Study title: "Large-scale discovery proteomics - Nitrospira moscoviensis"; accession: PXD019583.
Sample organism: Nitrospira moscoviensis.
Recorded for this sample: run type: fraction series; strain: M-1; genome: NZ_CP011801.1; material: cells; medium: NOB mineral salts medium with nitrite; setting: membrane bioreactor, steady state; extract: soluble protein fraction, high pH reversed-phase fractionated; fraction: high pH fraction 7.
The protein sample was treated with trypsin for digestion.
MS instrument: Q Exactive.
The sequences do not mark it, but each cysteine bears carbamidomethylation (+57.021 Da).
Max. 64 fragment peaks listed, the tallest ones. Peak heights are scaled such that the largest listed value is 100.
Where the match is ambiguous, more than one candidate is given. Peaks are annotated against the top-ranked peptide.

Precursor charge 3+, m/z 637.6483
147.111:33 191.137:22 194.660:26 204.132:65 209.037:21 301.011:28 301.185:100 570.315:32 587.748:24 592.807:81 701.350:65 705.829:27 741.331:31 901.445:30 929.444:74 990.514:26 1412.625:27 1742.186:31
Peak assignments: 147.111 -> y1; 204.132 -> y2; 301.185 -> y3; 570.315 -> b4; 701.350 -> b5; 705.829 -> b11(2+); 901.445 -> a7; 929.444 -> b7
Ranked matches:
1) RNWLMPMHQTDSLPGK [0.90]
PTMs: none | Error: -3.2 ppm | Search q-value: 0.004 | Specificity: one end was not made by the enzyme | Residues whose order the peaks leave open: R1-L4, P6-M7, H8-D11, S12-L13